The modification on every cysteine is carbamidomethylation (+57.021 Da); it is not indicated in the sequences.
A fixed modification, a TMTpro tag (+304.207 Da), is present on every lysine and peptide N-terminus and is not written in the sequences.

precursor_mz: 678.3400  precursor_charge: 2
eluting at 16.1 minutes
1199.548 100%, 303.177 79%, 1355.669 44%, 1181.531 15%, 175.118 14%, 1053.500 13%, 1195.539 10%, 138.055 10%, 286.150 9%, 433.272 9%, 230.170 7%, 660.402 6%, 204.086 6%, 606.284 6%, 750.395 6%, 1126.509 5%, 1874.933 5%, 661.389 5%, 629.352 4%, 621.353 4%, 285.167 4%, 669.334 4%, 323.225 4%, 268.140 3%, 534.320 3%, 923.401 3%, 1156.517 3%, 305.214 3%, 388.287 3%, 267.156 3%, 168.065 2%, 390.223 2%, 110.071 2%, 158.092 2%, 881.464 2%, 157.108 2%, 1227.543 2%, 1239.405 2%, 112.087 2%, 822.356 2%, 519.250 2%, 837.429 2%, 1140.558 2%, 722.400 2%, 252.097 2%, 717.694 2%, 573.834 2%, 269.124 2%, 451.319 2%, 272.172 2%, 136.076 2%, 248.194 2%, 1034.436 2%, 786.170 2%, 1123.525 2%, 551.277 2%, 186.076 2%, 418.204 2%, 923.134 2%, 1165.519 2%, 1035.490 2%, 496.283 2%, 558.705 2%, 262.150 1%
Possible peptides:
* QTSESTN(deam)QR, probability 99%
Modified residues: deamidation on N7; Molecular formula: C47[13C]7H91N15[15N]2O23; Theoretical neutral mass: 1354.6649 Da; Precursor error: +0.4 ppm; Intensity explained: 49%; Bonds covered: 8 of 8; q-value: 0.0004; From protein: Transmembrane emp24 domain-containing protein 9 (Tmed9, Q99KF1); Protein's organism: Mus musculus; Order not shown by the fragments: none
Peak annotations: 175.118 y1, 303.177 y2, 418.204 y3, 519.250 y4, 606.284 y5, 822.356 y7, 923.401 y8, 433.272 b1, 534.320 b2, 621.353 b3, 750.395 b4, 837.429 b5, 1053.500 b7, 157.108 y1-H2O, 158.092 y1-NH3, 285.167 y2-H2O, 286.150 y2-NH3, 1035.490 b7-H2O, 722.400 a4, 669.334 p-H2O++, 1355.669 p, 112.087 immonium R-NH3, 305.214 cleaved tag

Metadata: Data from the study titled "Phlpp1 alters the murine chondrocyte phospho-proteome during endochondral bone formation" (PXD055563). The origin of the sample is Mus musculus. The sample: material: chondrocytes; extract: total protein (unenriched); fraction: 09. The protein sample was treated with trypsin for digestion. The instrument used was Orbitrap Fusion Lumos.